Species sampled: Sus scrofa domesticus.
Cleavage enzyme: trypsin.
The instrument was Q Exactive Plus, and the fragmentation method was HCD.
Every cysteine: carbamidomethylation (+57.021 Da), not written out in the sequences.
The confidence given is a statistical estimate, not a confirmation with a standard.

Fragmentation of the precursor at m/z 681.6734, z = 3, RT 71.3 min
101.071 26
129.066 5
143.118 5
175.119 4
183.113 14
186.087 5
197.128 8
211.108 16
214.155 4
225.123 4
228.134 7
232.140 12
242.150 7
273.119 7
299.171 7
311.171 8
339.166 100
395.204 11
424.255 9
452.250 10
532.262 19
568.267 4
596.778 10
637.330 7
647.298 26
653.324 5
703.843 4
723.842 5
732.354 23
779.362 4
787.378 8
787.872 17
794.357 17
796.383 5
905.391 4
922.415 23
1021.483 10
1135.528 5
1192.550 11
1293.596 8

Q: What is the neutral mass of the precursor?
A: M = (m/z − 1.00728) × 3 = 2041.998 Da.

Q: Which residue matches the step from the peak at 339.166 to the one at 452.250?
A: The observed gap, 113.084, agrees with the residue mass of leucine or isoleucine (L/I), 113.084.

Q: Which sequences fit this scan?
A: [Gln->pyro-Glu]-QVQIQGLTGNVQFDHYGR
Confidence: 0.99

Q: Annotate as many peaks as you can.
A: 101.071 immonium Q | 175.119 y1 | 183.113 a2 | 186.087 int. QG | 211.108 b2 | 214.155 int. QI-28 | 228.134 int. VQ | 232.140 y2 | 242.150 int. QI | 273.119 int. TGN | 299.171 int. IQG | 311.171 a3 | 339.166 b3 | 395.204 y3 | 424.255 a4 | 452.250 b4 | 532.262 y4 | 568.267 y9^2+ | 596.778 y10^2+ | 637.330 b6 | 703.843 y12^2+ | 723.842 y13-17^2+ | 732.354 y13^2+ | 787.378 y14-18^2+ | 787.872 y14-17^2+ | 794.357 y6 | 796.383 y14^2+ | 905.391 y7-17 | 922.415 y7 | 1021.483 y8 | 1135.528 y9 | 1192.550 y10 | 1293.596 y11

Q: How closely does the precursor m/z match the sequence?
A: Theoretical m/z = 681.6729, thus error = +0.7 ppm.

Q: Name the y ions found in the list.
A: y1, y2, y3, y4, y6, y7, y8, y9, y10, y11, y12, y13 and y14.

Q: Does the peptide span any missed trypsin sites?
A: Missed cleavages: none.